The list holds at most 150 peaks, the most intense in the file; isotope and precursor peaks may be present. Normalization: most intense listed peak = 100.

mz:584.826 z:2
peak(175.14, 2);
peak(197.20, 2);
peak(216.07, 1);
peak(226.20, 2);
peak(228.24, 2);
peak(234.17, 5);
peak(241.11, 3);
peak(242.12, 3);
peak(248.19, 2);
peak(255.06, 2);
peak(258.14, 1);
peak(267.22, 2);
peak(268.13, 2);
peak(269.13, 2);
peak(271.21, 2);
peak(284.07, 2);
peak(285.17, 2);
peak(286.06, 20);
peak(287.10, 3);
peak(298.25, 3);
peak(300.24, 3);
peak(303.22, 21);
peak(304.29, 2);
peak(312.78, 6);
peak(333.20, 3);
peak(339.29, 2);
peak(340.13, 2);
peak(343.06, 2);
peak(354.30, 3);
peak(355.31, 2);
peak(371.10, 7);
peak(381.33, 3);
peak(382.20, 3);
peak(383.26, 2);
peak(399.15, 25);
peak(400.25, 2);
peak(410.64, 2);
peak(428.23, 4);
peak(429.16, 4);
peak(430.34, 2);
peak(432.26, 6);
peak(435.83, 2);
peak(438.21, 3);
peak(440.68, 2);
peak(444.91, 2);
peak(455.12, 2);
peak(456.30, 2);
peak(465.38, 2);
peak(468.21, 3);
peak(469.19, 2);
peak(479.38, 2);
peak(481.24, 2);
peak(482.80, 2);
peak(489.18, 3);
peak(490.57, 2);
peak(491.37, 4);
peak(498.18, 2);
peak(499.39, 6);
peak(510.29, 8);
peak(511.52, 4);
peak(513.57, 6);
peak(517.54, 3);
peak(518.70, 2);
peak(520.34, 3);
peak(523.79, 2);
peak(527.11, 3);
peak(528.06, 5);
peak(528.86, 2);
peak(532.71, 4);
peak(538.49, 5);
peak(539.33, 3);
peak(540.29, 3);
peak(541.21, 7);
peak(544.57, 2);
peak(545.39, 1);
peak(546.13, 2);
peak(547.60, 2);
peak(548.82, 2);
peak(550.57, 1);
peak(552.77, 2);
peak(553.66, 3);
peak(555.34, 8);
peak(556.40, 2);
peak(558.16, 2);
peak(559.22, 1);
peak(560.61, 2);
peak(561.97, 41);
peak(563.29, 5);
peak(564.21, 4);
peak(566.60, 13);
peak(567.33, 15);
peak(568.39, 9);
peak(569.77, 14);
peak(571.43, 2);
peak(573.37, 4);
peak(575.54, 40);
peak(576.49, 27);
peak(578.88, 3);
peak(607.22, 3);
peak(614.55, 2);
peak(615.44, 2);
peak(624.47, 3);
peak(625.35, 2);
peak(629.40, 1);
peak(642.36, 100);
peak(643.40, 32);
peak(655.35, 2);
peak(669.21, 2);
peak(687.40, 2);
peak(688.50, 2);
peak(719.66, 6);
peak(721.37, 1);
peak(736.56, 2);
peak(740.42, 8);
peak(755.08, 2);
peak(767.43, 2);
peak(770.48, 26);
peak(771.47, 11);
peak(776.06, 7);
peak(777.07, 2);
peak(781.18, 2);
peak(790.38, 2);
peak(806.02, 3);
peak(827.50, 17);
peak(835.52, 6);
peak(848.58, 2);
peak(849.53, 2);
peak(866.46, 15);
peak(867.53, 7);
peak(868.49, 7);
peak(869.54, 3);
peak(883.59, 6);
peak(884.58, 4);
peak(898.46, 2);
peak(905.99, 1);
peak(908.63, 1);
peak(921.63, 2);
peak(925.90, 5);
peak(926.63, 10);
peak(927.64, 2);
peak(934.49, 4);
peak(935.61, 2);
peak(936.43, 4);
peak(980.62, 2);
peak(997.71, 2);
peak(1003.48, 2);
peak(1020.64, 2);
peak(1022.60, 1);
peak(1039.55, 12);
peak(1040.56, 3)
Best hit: [Carbamidomethyl]-GGNLKPLEQR
Probability correct: 65%
Neutral mass: 1167.637 Da
Peak identities:
175.14  y1+
303.22  y2+
432.26  y3+
642.36  y5+
770.48  y6+
883.59  y7+
286.06  b3+
399.15  b4+
866.46  b8+
285.17  y2-H2O+
269.13  b3-NH3+
510.29  b5-NH3+
849.53  b8-NH3+
575.54  p-H2O++
400.25  b4+ 13C
643.40  y5+ 13C
771.47  y6+ 13C
867.53  b8+ 13C
884.58  y7+ 13C

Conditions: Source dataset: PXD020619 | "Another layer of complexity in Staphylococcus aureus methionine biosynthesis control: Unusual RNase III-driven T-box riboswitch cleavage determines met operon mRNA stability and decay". Sampled organism(s): Staphylococcus aureus subsp. aureus str. Newman. The sample: strain: Newman; material: cells; medium: chemically defined medium without methionine; treatment: methionine addition after methionine deprivation; dose: 10 mM methionine; time: 240 min after methionine addition; method: Orbitrap Elite, label-free. Cleaved with trypsin. Spectra were acquired by CID fragmentation. Low-resolution MS/MS; allow 0.5 m/z on fragment masses.